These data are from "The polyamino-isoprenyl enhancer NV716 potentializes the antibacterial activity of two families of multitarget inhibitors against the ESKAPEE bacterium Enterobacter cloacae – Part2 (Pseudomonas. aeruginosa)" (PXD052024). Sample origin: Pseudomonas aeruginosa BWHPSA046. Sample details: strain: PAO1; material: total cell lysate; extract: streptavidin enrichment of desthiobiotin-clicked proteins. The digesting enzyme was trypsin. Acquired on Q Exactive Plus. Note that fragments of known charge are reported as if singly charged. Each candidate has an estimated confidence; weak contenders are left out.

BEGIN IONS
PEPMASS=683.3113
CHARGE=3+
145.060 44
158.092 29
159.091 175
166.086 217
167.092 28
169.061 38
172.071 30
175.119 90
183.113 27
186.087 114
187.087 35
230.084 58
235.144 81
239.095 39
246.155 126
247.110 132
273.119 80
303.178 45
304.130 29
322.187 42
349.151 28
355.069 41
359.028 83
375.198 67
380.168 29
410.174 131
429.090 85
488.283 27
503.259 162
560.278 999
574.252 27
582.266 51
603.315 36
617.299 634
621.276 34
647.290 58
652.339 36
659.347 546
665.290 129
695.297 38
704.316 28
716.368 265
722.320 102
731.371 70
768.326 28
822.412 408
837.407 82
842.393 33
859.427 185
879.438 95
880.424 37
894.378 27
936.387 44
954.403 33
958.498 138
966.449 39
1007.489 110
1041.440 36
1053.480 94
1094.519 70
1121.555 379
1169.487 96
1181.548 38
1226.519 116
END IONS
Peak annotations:
y1: 175.119
y2: 246.155
y6: 822.412
y7: 879.438
y8: 966.449
b2: 247.110
b5: 582.266
b11: 1169.487
b12: 1226.519
y1-17: 158.092
y15-17^2: 842.393
b2-64: 183.113
b6-18: 621.276
b9-17: 936.387
int. SGQ: 273.119
imm. W: 159.091
Sequence: M(ox)VTYAGADKESGQFS(fo)WAR (very weak)
Neutral mass: 2046.912 Da